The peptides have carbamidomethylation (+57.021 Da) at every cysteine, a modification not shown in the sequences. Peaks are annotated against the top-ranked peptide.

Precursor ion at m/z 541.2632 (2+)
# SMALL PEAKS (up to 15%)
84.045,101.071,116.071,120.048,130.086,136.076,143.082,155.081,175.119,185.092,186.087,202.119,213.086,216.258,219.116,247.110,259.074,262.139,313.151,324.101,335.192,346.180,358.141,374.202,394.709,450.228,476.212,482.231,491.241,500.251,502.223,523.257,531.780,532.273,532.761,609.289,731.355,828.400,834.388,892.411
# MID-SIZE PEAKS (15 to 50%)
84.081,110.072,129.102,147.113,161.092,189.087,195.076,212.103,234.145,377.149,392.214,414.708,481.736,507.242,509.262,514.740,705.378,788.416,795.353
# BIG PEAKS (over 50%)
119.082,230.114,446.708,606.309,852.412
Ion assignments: b2 230.114, y6 606.309, y8 852.412, y7 705.378, y8-64 788.416, y1-18 129.102, y5 507.242, y4 392.214, int TS-28 161.092, y1 147.113, y9-18^2+ 481.736, int TS 189.087, imm K-17 84.081, b3 377.149, y2 234.145, precursor-64^2+ 509.262, b2-18 212.103, a2 202.119, imm Q-17 84.045, y1-17 130.086, y9-17^2+ 482.231, b2-17 213.086, int M(+15.99)V-28 219.116, imm Q 101.071, int M(+15.99)V 247.110, y4-18 374.202, y3 335.192, b4 476.212, int M(+15.99)VV 346.180, b3-64 313.151
Assignment: TQM(+15.99)VVDGTSK 0.99
PTMs: oxidation on M3
Molecular formula: C43H76N12O18S
Calculated mass: 1080.5121 Da
Bond coverage: 8 of 9
Protein: Glyceraldehyde-3-phosphate dehydrogenase (GAP, D7FSU9)
Taxon: Ectocarpus siliculosus
Neutral mass: 1080.512 Da
Specificity: one end was not made by the enzyme
Order not fixed by the main ion series: T1-Q2

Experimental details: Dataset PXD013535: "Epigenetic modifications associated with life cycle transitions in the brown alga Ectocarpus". Sample organism: Ectocarpus siliculosus. Experimental condition: strain: Ec32; material: histones from isolated nuclei; extract: acid-extracted histones, SDS-PAGE gel band, protease digest. Proteins were cut into peptides with trypsin. The measurements used Q Exactive HF-X as the mass spectrometer and HCD for fragmentation.